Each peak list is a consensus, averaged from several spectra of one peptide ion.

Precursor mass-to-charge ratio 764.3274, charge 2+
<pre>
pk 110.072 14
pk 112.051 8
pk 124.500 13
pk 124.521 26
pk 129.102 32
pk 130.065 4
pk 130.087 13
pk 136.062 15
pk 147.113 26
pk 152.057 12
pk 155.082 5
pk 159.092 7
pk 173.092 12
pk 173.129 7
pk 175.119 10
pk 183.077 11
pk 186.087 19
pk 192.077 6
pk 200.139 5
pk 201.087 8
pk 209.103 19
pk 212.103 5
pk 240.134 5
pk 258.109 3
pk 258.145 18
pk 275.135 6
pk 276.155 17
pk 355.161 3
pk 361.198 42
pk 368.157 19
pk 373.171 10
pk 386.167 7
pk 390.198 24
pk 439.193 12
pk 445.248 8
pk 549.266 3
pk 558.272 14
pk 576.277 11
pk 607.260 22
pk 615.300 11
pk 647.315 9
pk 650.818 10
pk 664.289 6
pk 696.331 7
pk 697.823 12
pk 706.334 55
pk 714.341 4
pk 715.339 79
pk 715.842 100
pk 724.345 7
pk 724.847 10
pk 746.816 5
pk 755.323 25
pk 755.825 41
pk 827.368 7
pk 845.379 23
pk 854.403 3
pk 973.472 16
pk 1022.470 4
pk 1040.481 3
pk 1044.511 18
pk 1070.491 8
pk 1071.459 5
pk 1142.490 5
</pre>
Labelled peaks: 715.842 (precursor-H3PO4²⁺ isotope) | 715.339 (precursor-H3PO4²⁺) | 755.825 (precursor-H2O²⁺ isotope) | 129.102 (y1-H2O) | 147.113 (y1) | 755.323 (precursor-H2O²⁺) | 390.198 (y3) | 845.379 (y7-H3PO4) | 186.087 (internal GQ) | 368.157 (b4-H2O) | 258.145 (y2-H2O) | 1044.511 (y9-H3PO4) | 276.155 (y2) | 973.472 (y8-H3PO4) | 558.272 (y4-H2O) | 130.087 (y1-NH3) | 439.193 (b5-H2O) | 173.092 (a2) | 615.300 (y11-H3PO4²⁺) | 576.277 (y4) | 183.077 (b2-H2O) | 650.818 (y12-H3PO4²⁺) | 373.171 (y3-NH3) | 647.315 (y5) | 201.087 (b2) | 159.092 (W immonium) | 386.167 (b4) | 696.331 (b7-H2O) | 664.289 (y11²⁺) | 200.139 (internal AK) | 1142.490 (y9) | 1071.459 (y8) | 714.341 (b7) | 854.403 (b9-H3PO4) | 1040.481 (b10-H3PO4) | 258.109 (b3)
Assignment: EAGQAKES(+79.97)AWNEK (confidence 99%)
Calculated monoisotopic mass: 1526.6403 Da
Protein match: Transketolase 1 (tktA, P27302)
Protein positions: 298-310

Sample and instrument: The sample was taken from Escherichia coli. Fragmentation: HCD.